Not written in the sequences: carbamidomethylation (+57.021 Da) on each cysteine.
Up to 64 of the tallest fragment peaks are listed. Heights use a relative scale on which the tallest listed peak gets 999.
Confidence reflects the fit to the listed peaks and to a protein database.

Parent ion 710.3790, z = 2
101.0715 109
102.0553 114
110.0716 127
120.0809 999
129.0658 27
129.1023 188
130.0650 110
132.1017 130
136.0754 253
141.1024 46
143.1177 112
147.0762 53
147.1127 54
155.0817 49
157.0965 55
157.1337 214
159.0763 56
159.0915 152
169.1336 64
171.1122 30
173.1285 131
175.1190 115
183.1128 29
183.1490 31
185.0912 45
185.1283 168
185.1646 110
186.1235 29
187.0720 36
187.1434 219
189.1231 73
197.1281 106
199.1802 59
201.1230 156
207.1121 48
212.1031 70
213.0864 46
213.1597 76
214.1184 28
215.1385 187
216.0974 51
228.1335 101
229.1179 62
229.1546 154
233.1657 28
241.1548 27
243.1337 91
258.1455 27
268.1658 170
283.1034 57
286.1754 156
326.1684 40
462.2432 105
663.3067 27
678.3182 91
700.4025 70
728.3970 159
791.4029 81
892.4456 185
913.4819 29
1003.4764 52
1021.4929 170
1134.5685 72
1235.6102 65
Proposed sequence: ALTLETLTDWTR (prob. 99%)
Mods: none; Molecular formula: C63H102N16O21; Explained intensity: 28%; Bond coverage: 8 of 11; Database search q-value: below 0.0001; Source protein: Serpin B6 (serpinb1l3, Q7T309); Organism: Danio rerio
Fragment ions: 175.1190 y1 +R, 462.2432 y3 +WT, 678.3182 y5 +TD, 791.4029 y6 +L, 892.4456 y7 +T, 1021.4929 y8 +E, 1134.5685 y9 +L, 1235.6102 y10 +T, 185.1283 b2 +AL, 286.1754 b3 +T, 1003.4764 y8-H2O, 268.1658 b3-H2O, 157.1337 a2, 102.0553 imm. E, 159.0915 imm. W

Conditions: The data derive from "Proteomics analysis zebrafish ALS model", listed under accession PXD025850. The analysed material came from Danio rerio. Recorded for this sample: material: whole larvae; time: 6 days post fertilization. For digestion, trypsin was used. What were the spectra measured on? Q Exactive.